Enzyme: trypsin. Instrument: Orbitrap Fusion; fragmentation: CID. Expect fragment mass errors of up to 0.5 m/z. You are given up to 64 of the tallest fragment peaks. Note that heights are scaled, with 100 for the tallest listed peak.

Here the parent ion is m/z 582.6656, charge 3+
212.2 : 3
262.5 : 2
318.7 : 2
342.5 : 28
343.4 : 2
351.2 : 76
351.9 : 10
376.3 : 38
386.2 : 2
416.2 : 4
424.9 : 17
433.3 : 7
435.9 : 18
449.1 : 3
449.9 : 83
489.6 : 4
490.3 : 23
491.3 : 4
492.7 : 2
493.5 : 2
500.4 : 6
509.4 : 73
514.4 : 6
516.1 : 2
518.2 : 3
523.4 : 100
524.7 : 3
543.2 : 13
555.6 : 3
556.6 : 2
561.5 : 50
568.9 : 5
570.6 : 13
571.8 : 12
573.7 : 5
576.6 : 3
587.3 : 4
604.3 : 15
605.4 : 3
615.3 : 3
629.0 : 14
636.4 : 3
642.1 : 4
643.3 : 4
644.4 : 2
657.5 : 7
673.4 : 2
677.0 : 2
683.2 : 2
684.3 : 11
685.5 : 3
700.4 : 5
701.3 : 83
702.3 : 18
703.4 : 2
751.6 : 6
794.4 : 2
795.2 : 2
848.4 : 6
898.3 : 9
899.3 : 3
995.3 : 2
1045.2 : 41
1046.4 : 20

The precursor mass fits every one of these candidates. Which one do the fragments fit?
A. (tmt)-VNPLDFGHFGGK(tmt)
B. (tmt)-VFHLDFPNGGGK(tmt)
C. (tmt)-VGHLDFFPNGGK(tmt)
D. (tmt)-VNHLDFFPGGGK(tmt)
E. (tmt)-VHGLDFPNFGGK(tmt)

Candidate C, (tmt)-VGHLDFFPNGGK(tmt). Matched b and y ions per candidate: 10 for A, 7 for B, 23 for C, 7 for D and 17 for E.

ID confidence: 0.99
Peak annotations: 376.3: y(1), 433.3: y(2), 490.3: y(3), 604.3: y(4), 701.3: y(5), 351.2: y(5)^2+, 848.4: y(6), 424.9: y(6)^2+, 386.2: b(2), 636.4: b(4), 898.3: b(6), 449.9: b(6)^2+, 629.0: b(9)^2+, 657.5: b(10)^2+, 587.3: y(4)-NH3, 684.3: y(5)-NH3, 523.4: b(7)^2+ or b(3), 491.3: y(3) 13C, 605.4: y(4) 13C, 702.3: y(5) 13C, 899.3: b(6) 13C